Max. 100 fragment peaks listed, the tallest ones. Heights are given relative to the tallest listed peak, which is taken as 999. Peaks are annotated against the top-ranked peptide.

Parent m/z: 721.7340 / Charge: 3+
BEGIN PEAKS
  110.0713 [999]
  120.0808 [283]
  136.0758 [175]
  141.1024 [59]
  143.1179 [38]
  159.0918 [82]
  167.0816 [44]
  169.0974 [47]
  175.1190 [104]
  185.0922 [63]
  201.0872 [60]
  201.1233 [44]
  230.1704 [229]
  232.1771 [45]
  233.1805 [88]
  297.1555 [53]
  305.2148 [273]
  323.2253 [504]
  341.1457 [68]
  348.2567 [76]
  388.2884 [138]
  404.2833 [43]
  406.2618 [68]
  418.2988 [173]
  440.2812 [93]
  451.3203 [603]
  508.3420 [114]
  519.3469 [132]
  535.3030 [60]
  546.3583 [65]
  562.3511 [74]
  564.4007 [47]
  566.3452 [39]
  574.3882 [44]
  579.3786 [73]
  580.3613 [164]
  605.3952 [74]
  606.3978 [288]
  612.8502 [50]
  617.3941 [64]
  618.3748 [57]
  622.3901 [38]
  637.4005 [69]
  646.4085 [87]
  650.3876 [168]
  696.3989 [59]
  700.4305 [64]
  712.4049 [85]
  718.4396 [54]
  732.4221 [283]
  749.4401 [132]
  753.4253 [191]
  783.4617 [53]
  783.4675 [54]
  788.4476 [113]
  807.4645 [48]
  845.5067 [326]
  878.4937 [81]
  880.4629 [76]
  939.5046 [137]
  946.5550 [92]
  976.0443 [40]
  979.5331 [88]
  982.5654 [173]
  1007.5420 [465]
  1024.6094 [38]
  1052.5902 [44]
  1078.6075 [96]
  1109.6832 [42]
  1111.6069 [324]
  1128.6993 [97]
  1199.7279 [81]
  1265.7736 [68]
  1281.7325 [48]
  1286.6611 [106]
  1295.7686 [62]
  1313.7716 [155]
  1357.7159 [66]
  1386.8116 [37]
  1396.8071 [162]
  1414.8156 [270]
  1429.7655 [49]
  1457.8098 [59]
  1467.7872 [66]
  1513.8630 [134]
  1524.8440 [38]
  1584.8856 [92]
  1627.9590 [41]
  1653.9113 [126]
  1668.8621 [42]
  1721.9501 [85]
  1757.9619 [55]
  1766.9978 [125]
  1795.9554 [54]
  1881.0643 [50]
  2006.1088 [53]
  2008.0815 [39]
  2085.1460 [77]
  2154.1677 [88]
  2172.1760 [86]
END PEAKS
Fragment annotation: y1 at 451.32, y3 at 696.40, y4 at 753.43, y5 at 939.50, y6 at 1052.59, b1 at 418.30, b3 at 618.37, b4 at 732.42, b5 at 845.51, b6 at 982.57, b7 at 1111.61, b8²⁺ at 612.85, b10 at 1467.79, imm H at 110.07, imm W at 159.09, tag ion at 305.21
Best candidate: [TMTpro]-LAENIHELWGMNK[TMTpro] [99%]
Chemical formula: C85[13C]14H157N21[15N]4O26S | Calculated mass: 2162.1803 Da | Intensity explained: 32% | Bond coverage: 10 of 12

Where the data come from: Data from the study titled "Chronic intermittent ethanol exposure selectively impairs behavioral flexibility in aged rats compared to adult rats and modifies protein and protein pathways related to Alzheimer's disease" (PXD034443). Species of origin: Rattus norvegicus. The sample: material: hippocampus; time: young adult (8 weeks old at start); tmt mix: ethanol gavage and water gavage rats; fraction: 12. Enzyme used for proteolysis: trypsin. Measured on Q Exactive HF.